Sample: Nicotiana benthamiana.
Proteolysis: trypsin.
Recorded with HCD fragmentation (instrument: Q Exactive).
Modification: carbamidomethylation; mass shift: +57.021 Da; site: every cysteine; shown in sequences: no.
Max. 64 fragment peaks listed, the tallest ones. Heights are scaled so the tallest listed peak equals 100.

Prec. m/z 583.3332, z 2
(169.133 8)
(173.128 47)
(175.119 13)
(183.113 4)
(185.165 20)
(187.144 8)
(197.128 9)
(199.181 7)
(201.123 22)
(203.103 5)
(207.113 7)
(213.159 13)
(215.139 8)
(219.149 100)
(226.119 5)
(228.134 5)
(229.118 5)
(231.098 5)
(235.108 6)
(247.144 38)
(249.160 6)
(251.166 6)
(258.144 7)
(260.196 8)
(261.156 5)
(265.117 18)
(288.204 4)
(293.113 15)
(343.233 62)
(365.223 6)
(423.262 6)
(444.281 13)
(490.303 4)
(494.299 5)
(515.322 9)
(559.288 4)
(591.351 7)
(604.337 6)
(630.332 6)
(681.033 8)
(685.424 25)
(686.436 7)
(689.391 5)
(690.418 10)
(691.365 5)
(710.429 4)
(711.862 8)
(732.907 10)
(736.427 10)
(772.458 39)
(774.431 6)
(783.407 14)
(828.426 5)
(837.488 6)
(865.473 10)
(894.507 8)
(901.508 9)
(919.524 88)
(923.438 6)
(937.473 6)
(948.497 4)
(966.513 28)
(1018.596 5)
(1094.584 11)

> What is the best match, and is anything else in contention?
FVFSGLATPVK
Estimated confidence: 99%

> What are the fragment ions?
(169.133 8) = internal PV-CO
(173.128 47) = ?
(175.119 13) = ?
(183.113 4) = ?
(185.165 20) = ?
(187.144 8) = ?
(197.128 9) = internal PV
(199.181 7) = ?
(201.123 22) = ?
(203.103 5) = ?
(207.113 7) = internal FS-CO
(213.159 13) = ?
(215.139 8) = ?
(219.149 100) = a2
(226.119 5) = ?
(228.134 5) = ?
(229.118 5) = ?
(231.098 5) = ?
(235.108 6) = internal FS
(247.144 38) = b2
(249.160 6) = y5-H2O²⁺
(251.166 6) = ?
(258.144 7) = internal SGL
(260.196 8) = ?
(261.156 5) = ?
(265.117 18) = ?
(288.204 4) = ?
(293.113 15) = ?
(343.233 62) = y3
(365.223 6) = ?
(423.262 6) = ?
(444.281 13) = y4
(490.303 4) = ?
(494.299 5) = ?
(515.322 9) = y5
(559.288 4) = ?
(591.351 7) = ?
(604.337 6) = ?
(630.332 6) = ?
(681.033 8) = ?
(685.424 25) = y7
(686.436 7) = ?
(689.391 5) = ?
(690.418 10) = ?
(691.365 5) = ?
(710.429 4) = ?
(711.862 8) = ?
(732.907 10) = ?
(736.427 10) = ?
(772.458 39) = y8
(774.431 6) = ?
(783.407 14) = ?
(828.426 5) = ?
(837.488 6) = ?
(865.473 10) = ?
(894.507 8) = ?
(901.508 9) = y9-H2O
(919.524 88) = y9
(923.438 6) = ?
(937.473 6) = ?
(948.497 4) = ?
(966.513 28) = ?
(1018.596 5) = y10
(1094.584 11) = ?

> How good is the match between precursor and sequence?
Error -2.1 ppm vs. calculated m/z 583.3344.

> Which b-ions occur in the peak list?
b2.